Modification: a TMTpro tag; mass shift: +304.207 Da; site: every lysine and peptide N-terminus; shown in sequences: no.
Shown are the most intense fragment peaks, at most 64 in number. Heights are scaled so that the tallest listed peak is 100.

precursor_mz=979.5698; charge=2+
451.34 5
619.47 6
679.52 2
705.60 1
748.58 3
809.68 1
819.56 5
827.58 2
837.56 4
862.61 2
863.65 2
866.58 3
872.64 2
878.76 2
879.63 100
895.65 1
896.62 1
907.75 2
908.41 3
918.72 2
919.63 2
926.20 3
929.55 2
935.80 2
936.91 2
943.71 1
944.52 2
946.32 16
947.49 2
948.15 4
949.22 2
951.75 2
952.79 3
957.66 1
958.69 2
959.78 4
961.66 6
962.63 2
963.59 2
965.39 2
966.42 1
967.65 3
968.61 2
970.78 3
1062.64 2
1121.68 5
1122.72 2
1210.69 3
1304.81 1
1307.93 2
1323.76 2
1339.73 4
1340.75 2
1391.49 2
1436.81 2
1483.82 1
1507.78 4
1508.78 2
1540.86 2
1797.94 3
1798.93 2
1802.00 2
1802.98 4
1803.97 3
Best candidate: AVGASFPLYEPAK (confidence 90%)
Molecular formula: C80[13C]14H146N16[15N]4O24
Calculated monoisotopic mass: 1957.1170 Da
Matched intensity: 18%
Cleavages seen: 5 of 12
Protein match: Proliferation marker protein Ki-67 (MKI67, P46013)
Species: Homo sapiens
Observed mass: 1957.125 Da
Order not shown by the fragments: A1-F6, P7-Y9
Explained peaks:
451.34 5 y1
619.47 6 y3
679.52 2 unassigned
705.60 1 unassigned
748.58 3 y4
809.68 1 unassigned
819.56 5 b6-H2O
827.58 2 unassigned
837.56 4 b6
862.61 2 unassigned
863.65 2 unassigned
866.58 3 unassigned
872.64 2 unassigned
878.76 2 unassigned
879.63 100 unassigned
895.65 1 unassigned
896.62 1 unassigned
907.75 2 unassigned
908.41 3 unassigned
918.72 2 unassigned
919.63 2 unassigned
926.20 3 unassigned
929.55 2 unassigned
935.80 2 unassigned
936.91 2 unassigned
943.71 1 unassigned
944.52 2 unassigned
946.32 16 unassigned
947.49 2 unassigned
948.15 4 unassigned
949.22 2 unassigned
951.75 2 unassigned
952.79 3 unassigned
957.66 1 unassigned
958.69 2 unassigned
959.78 4 unassigned
961.66 6 unassigned
962.63 2 unassigned
963.59 2 unassigned
965.39 2 unassigned
966.42 1 unassigned
967.65 3 unassigned
968.61 2 unassigned
970.78 3 p-H2O++
1062.64 2 unassigned
1121.68 5 y7
1122.72 2 y7 M+1
1210.69 3 b9
1304.81 1 unassigned
1307.93 2 unassigned
1323.76 2 unassigned
1339.73 4 b10
1340.75 2 b10 M+1
1391.49 2 unassigned
1436.81 2 b11
1483.82 1 unassigned
1507.78 4 b12
1508.78 2 b12 M+1
1540.86 2 unassigned
1797.94 3 unassigned
1798.93 2 unassigned
1802.00 2 unassigned
1802.98 4 unassigned
1803.97 3 unassigned

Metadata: Sample: Homo sapiens. For digestion, trypsin was used. The mass spectrometer used was Orbitrap Fusion Lumos, with CID as the fragmentation method. Fragment masses are of low resolution, good to about 0.5 m/z.